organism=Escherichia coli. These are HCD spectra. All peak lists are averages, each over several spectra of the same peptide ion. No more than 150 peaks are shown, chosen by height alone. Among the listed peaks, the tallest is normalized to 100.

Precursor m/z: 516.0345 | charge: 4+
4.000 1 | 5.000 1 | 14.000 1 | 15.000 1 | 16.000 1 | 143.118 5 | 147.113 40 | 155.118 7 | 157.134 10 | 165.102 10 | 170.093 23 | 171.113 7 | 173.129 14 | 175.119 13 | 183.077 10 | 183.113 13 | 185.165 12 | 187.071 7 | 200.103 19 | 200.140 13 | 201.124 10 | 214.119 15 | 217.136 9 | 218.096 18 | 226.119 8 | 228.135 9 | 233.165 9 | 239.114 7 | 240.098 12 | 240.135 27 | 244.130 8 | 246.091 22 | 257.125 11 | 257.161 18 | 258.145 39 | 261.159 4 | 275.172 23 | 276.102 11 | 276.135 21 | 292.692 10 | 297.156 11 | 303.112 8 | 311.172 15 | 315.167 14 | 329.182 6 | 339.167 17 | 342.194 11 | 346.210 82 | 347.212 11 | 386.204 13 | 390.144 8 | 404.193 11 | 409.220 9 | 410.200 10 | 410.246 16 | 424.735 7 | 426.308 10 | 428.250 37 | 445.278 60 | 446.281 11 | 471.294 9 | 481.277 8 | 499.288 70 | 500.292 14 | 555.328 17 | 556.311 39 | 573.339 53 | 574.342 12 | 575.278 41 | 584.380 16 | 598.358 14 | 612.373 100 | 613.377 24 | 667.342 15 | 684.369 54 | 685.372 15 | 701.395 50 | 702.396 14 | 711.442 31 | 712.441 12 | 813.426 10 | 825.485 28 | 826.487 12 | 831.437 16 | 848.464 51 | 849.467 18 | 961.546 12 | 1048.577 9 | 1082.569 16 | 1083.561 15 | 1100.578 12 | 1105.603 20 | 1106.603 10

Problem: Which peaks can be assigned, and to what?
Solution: 147.113 y1 +K; 275.172 y2 +Q; 346.210 y3 +A; 445.278 y4 +V; 573.339 y5 +Q; 701.395 y6 +Q; 848.464 y7 +F; 424.735 y7^2+; 961.546 y8 +L; 481.277 y8^2+; 1048.577 y9 +S; 1105.603 y10 +G; 187.071 b2 +AD; 315.167 b3 +K; 428.250 b4 +I; 499.288 b5 +A; 612.373 b6 +I; 711.442 b7 +V; 825.485 b8 +N; 1100.578 b11 +MGS; 257.161 y2-H2O; 258.145 y2-NH3; 329.182 y3-NH3; 556.311 y5-NH3; 684.369 y6-NH3; 831.437 y7-NH3; 297.156 b3-H2O; 1082.569 b11-H2O; 471.294 a5; 584.380 a6; 143.118 int VA-CO; 171.113 int VA; 173.129 int SL-CO; 183.113 int SL-H2O; 200.103 int AQ; 200.140 int QV-CO; 201.124 int SL; 214.119 int VN; 218.096 int NM-CO; 228.135 int QV; 233.165 int LF-CO; 244.130 int DK; 246.091 int NM; 257.125 int QQ; 261.159 int LF; 276.102 int MGS; 276.135 int FQ; 303.112 int NMG; 390.144 int NMGS; 404.193 int FQQ; 426.308 int KIAI; 347.212 y3 iso1; 446.281 y4 iso1; 500.292 b5 iso1; 574.342 y5 iso1; 613.377 b6 iso1; 685.372 y6-NH3 iso1; 702.396 y6 iso1; 712.441 b7 iso1; 826.487 b8 iso1; 849.467 y7 iso1; 1083.561 b11-H2O iso1; 1106.603 y10 iso1

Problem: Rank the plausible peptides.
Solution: ADKIAIVNMGSLFQQVAQK
P(correct): 99%
Also possible: none

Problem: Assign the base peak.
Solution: Assignment for m/z 612.373: b6, i.e. the first 6 residues (ADKIAI), charge 1+.

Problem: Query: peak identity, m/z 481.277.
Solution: At m/z 481.277: y8^2+, corresponding to the last 8 residues (LFQQVAQK), charge 2+.